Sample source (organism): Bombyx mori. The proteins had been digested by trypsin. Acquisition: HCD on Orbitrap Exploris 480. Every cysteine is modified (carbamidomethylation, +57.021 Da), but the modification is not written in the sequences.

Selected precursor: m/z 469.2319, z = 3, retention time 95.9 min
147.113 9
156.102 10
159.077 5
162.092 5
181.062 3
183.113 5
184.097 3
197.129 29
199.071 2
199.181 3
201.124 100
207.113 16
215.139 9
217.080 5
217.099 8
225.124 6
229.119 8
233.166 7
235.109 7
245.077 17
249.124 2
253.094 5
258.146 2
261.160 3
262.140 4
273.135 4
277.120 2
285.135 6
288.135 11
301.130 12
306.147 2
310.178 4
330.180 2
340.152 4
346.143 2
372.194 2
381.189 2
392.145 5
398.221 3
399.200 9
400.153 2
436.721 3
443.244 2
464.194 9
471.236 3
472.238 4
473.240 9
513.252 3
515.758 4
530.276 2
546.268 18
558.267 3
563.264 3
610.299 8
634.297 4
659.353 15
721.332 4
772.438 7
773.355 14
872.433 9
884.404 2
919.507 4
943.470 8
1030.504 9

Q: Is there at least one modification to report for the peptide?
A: No, none to report.

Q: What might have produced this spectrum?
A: DIFSAVYHYYK - high, 99%

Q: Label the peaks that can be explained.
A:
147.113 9 y1
156.102 10 unassigned
159.077 5 unassigned
162.092 5 unassigned
181.062 3 unassigned
183.113 5 unassigned
184.097 3 unassigned
197.129 29 unassigned
199.071 2 unassigned
199.181 3 unassigned
201.124 100 a2
207.113 16 unassigned
215.139 9 unassigned
217.080 5 unassigned
217.099 8 unassigned
225.124 6 unassigned
229.119 8 b2
233.166 7 unassigned
235.109 7 unassigned
245.077 17 unassigned
249.124 2 unassigned
253.094 5 unassigned
258.146 2 internal-SAV
261.160 3 unassigned
262.140 4 unassigned
273.135 4 unassigned
277.120 2 unassigned
285.135 6 unassigned
288.135 11 internal-FSA-18
301.130 12 unassigned
306.147 2 internal-FSA
310.178 4 y2
330.180 2 unassigned
340.152 4 unassigned
346.143 2 unassigned
372.194 2 unassigned
381.189 2 unassigned
392.145 5 unassigned
398.221 3 unassigned
399.200 9 unassigned
400.153 2 unassigned
436.721 3 y6^2
443.244 2 unassigned
464.194 9 internal-YHY
471.236 3 internal-AVYH
472.238 4 y7^2
473.240 9 y3
513.252 3 unassigned
515.758 4 y8^2
530.276 2 unassigned
546.268 18 unassigned
558.267 3 unassigned
563.264 3 internal-VYHY
610.299 8 y4
634.297 4 unassigned
659.353 15 unassigned
721.332 4 unassigned
772.438 7 unassigned
773.355 14 unassigned
872.433 9 y6
884.404 2 unassigned
919.507 4 unassigned
943.470 8 y7
1030.504 9 y8